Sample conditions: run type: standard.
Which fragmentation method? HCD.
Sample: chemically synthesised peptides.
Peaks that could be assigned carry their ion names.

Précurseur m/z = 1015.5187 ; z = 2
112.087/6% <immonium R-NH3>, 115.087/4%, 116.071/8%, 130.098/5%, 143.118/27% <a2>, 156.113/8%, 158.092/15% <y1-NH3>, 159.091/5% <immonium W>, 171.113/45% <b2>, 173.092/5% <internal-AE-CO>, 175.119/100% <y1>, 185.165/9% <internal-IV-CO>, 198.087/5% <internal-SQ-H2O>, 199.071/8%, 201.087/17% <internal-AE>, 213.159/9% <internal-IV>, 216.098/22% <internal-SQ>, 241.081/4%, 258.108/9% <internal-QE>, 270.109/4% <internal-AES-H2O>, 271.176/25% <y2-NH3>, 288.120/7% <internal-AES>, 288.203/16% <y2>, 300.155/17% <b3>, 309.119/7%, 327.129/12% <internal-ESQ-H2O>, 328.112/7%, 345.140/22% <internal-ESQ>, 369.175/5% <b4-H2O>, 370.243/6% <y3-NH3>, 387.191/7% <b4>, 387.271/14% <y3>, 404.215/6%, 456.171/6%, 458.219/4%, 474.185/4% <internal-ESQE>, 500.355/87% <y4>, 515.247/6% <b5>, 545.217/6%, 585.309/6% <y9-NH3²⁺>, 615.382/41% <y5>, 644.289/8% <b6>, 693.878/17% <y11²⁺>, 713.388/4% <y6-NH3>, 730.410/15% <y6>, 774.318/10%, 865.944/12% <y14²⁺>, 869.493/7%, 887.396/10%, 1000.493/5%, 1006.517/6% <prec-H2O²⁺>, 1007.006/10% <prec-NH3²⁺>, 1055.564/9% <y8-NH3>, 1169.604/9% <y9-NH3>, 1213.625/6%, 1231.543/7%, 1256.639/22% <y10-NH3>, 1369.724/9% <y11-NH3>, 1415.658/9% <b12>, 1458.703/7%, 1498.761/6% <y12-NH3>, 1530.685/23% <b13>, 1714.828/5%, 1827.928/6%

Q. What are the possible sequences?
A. {"VAESQELSNWRDDIVLR": "99%"}

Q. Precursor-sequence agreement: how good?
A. The calculated m/z is 1015.5187, so the error is 0.0 ppm.

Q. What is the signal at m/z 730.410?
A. That's y6 at m/z 730.410, in other words the last 6 residues (DDIVLR), charge 1+.

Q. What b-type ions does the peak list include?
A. b2, b3, b4, b5, b6, b12 and b13.

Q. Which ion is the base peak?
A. It is y1 at m/z 175.119: the last residue (R), charge 1+.